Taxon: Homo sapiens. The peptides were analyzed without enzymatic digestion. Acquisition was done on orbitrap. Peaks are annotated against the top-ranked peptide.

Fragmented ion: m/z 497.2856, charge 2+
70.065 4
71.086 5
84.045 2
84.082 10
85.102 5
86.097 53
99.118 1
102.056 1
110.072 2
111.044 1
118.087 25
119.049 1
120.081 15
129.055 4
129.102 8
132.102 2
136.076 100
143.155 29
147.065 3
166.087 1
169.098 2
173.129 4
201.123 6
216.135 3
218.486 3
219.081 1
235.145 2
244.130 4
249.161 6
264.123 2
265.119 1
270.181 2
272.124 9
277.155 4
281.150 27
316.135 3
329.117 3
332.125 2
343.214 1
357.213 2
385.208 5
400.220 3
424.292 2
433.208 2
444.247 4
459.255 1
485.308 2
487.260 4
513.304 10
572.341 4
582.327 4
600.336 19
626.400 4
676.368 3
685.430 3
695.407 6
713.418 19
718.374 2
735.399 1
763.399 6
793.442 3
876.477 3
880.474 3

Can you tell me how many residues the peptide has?
A total of 9 residues.

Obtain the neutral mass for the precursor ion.
In daltons, 992.557, from (m/z − 1.00728) × 2.

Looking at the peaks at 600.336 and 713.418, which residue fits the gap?
Peak-to-peak difference 113.082; matches leucine or isoleucine (L/I), residue mass 113.084.

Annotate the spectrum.
118.09,y1
281.15,y2
793.44,y7
880.47,y8
201.12,b2
444.25,b4
600.34,b6
713.42,b7
357.21,b7(2+)
876.48,b8
582.33,b6-H2O
695.41,b7-H2O
173.13,a2
572.34,a6
216.14,internal SK
244.13,internal KD
249.16,internal LY-CO
270.18,internal GVL
272.12,internal DGV
277.16,internal LY
385.21,internal DGVL
400.22,internal KDGV
84.08,K-NH3 immonium
86.10,L/I immonium
136.08,Y immonium

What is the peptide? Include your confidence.
LSKDGVLYV
Match probability: 0.98

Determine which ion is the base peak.
Ion: Y immonium. m/z: 136.076. Corresponds to the immonium ion of tyrosine.